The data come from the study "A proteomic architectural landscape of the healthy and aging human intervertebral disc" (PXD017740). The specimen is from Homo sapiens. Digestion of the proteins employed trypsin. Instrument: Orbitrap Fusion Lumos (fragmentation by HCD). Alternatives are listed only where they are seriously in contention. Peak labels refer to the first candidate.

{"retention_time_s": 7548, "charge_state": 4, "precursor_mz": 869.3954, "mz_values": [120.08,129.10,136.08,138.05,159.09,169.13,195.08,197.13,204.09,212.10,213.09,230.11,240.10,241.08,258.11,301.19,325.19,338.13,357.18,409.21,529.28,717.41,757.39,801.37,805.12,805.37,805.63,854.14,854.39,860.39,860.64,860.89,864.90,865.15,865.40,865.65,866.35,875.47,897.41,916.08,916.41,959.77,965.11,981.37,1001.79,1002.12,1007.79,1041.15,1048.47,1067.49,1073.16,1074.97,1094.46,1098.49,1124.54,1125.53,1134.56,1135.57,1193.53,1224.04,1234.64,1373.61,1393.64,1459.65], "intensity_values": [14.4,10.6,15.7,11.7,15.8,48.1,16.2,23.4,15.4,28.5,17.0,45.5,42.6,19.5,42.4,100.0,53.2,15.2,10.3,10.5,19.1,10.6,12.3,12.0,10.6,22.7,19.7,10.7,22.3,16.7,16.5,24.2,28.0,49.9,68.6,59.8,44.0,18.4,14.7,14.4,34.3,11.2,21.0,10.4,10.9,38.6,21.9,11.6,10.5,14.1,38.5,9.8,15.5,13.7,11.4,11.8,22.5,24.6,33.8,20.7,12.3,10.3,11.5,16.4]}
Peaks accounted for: y(3) (301.19), y(18)++ (1098.49), y(21)++ (1224.04), y(24)++ (1373.61), y(24)+++ (916.08), y(25)+++ (965.11), y(26)+++ (1007.79), y(28)+++ (1073.16), y(28)++++ (805.12), b(2) (258.11), y(1)-H2O (129.10), b(2)-H2O (240.10), b(2)-NH3 (241.08), b(3)-NH3 (338.13), b(8)-H2O (897.41), b(11)-H2O (1124.54), b(11)-NH3 (1125.53), a(2) (230.11), parent-H2O++++ (864.90), parent-NH3++++ (865.15), PVQ internal (325.19), GEIG internal (357.18), PVQFG internal (529.28), Imm-F (120.08), Imm-Y (136.08), Imm-W (159.09), y(28)++++ iso1 (805.37), y(28)++++ iso2 (805.63), parent-NH3++++ iso1 (865.40), parent-NH3++++ iso2 (865.65), y(24)+++ iso1 (916.41)
Potential peptides:
* QEPVQFGEIGGHTQINYVQWYEC[Carbamidomethyl]GTTIPGK and a calcium ion in place of two protons (+37.947 Da), position not fixed by the fragments, 0.40
Precursor neutral mass: 3473.552 Da